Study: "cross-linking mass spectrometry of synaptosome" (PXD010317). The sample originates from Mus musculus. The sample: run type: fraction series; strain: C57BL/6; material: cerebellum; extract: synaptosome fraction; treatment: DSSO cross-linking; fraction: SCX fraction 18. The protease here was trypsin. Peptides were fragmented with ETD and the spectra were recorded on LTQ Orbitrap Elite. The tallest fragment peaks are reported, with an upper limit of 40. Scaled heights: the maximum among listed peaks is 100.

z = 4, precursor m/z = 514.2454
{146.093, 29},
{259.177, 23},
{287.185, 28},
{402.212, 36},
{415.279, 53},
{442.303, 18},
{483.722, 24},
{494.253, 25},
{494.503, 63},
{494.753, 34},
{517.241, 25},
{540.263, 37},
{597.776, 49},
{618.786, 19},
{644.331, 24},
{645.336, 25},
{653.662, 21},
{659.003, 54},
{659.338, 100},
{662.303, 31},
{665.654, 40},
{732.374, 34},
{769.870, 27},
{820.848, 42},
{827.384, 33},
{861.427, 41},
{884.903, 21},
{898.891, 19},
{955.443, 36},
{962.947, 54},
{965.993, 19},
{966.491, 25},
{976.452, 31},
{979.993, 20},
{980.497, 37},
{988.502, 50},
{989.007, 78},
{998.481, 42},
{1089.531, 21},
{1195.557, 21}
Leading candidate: QLRADMEDLM(ox)SSKDDVGK 0.99
PTMs: oxidation on M10 | Formula: C82H140N24O33S2 | Monoisotopic mass: 2052.9456 Da | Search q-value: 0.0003 | Source protein: Myosin-10 (Myh10, Q61879) | Organism: Mus musculus | Precursor neutral mass: 2052.952 Da
Fragment assignments: c1 146.093, c2 259.177, z3 287.185, z4 402.212, c3 415.279, z9²⁺ 483.722, z5 517.241, z10²⁺ 540.263, z11²⁺ 597.776, c10²⁺ 618.786, z6 645.336, c11²⁺ 662.303, c13²⁺ 769.870, z15²⁺ 820.848, c14²⁺ 827.384, c7 861.427, c15²⁺ 884.903, z17²⁺ 955.443, c17²⁺ 962.947, c8 976.452, c9 1089.531, z11+H 1195.557